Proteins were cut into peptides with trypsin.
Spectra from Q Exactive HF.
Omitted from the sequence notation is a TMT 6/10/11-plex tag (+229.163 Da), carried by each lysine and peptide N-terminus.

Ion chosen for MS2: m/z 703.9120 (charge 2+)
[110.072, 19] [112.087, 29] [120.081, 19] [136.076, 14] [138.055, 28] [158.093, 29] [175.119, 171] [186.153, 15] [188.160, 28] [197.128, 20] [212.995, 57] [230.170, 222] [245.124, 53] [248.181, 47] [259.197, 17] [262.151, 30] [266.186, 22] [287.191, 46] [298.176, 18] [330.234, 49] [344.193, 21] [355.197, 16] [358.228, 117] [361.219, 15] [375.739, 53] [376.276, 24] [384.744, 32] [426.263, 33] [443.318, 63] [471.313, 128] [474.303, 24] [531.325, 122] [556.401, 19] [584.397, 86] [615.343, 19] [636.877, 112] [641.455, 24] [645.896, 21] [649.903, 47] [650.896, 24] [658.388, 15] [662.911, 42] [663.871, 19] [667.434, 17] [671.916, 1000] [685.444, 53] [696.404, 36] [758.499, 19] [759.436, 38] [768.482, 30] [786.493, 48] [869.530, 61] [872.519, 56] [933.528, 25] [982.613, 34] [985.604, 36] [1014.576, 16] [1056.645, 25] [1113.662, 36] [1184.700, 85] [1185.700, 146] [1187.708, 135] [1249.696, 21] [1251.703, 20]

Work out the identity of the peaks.
y1 +R at 175.119, y2 +S at 262.151, y3 +V at 361.219, y4 +L at 474.303, b1 +G at 287.191, b2 +A at 358.228, b3 +I at 471.313, b4 +L at 584.397, b5 +T at 685.444, b6 +T at 786.493, b7 +M(ox) at 933.528, y1-NH3 at 158.093, y2-NH3 at 245.124, y3-NH3 at 344.193, y6-CH4SO at 658.388, y7-CH4SO at 759.436, y8-CH4SO at 872.519, y9-CH4SO at 985.604, y10-CH4SO at 1056.645, b5-H2O at 667.434, b6-H2O at 768.482, b7-CH4SO at 869.530, b8-CH4SO at 982.613, a1 at 259.197, a2 at 330.234, a3 at 443.318, a4 at 556.401, a6 at 758.499, prec-CH4SO 2+ at 671.916, immonium R-NH3 at 112.087, intact tag at 230.170

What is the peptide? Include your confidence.
GAILTTM(ox)LVSR [secure]

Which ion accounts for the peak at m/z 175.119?
For m/z 175.119, the assignment is y1: the last residue (R), charge 1+.

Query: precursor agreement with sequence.
Calculation gives m/z 703.9156, hence an error of -5.1 ppm.

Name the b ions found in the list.
b1, b2, b3, b4, b5, b6 and b7.

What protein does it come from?
calcium/calmodulin-dependent protein kinase (CAMK2G, A0A3Q2ILE3), residues 333 to 343; it is shared, with other genes numbering 1.